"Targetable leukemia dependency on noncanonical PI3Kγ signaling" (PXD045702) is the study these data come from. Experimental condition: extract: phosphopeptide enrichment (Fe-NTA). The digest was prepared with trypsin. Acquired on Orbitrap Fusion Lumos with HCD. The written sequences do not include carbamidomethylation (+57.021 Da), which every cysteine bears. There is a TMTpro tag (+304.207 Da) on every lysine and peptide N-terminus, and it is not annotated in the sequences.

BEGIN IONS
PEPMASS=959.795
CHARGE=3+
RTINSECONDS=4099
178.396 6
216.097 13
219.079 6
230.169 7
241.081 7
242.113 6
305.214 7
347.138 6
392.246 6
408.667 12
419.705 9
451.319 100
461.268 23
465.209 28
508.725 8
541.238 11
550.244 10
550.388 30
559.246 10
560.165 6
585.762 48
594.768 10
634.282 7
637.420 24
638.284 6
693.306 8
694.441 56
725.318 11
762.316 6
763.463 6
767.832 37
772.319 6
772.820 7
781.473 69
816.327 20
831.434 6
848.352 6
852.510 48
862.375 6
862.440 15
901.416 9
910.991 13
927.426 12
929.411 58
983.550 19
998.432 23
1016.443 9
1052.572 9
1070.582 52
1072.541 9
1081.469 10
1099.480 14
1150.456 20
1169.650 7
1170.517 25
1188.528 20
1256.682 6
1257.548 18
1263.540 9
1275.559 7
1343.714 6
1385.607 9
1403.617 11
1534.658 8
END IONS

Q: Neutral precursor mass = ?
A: Mass (neutral) 2876.363 Da, computed as (m/z − 1.00728) × 3.

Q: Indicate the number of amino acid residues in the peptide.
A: Residues: 22.

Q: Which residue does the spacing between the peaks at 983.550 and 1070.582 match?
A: Gap of 87.032 observed, consistent with residue mass 87.032 for serine (S).

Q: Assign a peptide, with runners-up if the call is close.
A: {"SS[+79.9663]PCLSTASQMSSVSMASGSVK": 0.98}

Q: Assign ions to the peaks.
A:
| m/z | ion |
|---|---|
| 216.097 | int. SQ |
| 219.079 | int. MS |
| 305.214 | cleaved tag |
| 347.138 | int. SQM |
| 392.246 | b1+ |
| 451.319 | y1+ |
| 461.268 | b2-H3PO4+ |
| 541.238 | b2-H2O+ |
| 550.388 | y2+ |
| 559.246 | b2+ |
| 637.420 | y3+ |
| 638.284 | b3-H2O+ |
| 694.441 | y4+ |
| 763.463 | y5-H2O+ |
| 781.473 | y5+ |
| 816.327 | b4+ |
| 831.434 | b5-H3PO4+ |
| 852.510 | y6+ |
| 901.416 | a5+ |
| 929.411 | b5+ |
| 983.550 | y7+ |
| 998.432 | b6-H2O+ |
| 1016.443 | b6+ |
| 1052.572 | y8-H2O+ |
| 1070.582 | y8+ |
| 1099.480 | b7-H2O+ |
| 1169.650 | y9+ |
| 1170.517 | b8-H2O+ |
| 1188.528 | b8+ |
| 1256.682 | y10+ |
| 1257.548 | b9-H2O+ |
| 1275.559 | b9+ |
| 1343.714 | y11+ |
| 1385.607 | b10-H2O+ |
| 1403.617 | b10+ |
| 1534.658 | b11+ |

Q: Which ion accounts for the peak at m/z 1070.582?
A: For m/z 1070.582, the assignment is y8+: the last 8 residues (SMASGSVK), charge 1+.